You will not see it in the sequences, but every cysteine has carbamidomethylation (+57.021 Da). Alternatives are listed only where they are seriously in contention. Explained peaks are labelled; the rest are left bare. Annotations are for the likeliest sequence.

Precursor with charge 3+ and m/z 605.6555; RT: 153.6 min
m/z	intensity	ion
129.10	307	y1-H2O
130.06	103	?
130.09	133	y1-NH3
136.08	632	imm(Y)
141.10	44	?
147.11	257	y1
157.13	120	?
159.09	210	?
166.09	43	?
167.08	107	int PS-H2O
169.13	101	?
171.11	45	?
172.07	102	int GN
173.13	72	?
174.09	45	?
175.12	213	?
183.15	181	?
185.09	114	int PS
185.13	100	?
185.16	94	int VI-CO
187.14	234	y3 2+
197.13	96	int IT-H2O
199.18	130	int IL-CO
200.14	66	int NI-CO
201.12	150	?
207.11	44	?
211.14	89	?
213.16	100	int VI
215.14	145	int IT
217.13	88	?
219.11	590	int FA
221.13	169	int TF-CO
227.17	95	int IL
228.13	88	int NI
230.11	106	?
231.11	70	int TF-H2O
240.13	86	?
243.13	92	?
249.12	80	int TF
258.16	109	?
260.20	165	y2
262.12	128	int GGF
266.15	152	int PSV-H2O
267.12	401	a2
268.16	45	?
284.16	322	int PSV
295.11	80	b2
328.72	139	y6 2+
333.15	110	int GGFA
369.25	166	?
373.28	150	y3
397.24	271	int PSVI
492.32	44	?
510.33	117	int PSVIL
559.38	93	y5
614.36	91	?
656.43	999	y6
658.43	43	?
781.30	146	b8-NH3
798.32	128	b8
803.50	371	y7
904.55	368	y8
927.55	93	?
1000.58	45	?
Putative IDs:
1) YMGGFAGNITFPSVILK, probability 0.99
Monoisotopic mass: 1813.9437 Da
Cleavages seen: 9 of 16
Source protein: NADH dehydrogenase [ubiquinone] 1 beta subcomplex subunit 3 (Ndufb3, Q9CQZ6)
Residues the ladder does not order: Y1-M2, G3-N8, S13-V14

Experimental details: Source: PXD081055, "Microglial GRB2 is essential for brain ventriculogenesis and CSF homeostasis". The sample was obtained from Mus musculus. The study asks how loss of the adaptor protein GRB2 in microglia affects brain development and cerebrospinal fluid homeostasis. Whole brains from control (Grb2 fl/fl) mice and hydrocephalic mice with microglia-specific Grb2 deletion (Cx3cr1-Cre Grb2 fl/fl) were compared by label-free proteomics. Sample details: material: whole brain; genotype: microglia-specific Grb2 knockout (Cx3cr1-Cre Grb2 fl/fl); health: hydrocephalus. The proteins had been digested by trypsin. Precursors were fragmented using HCD; instrument: Q Exactive Plus.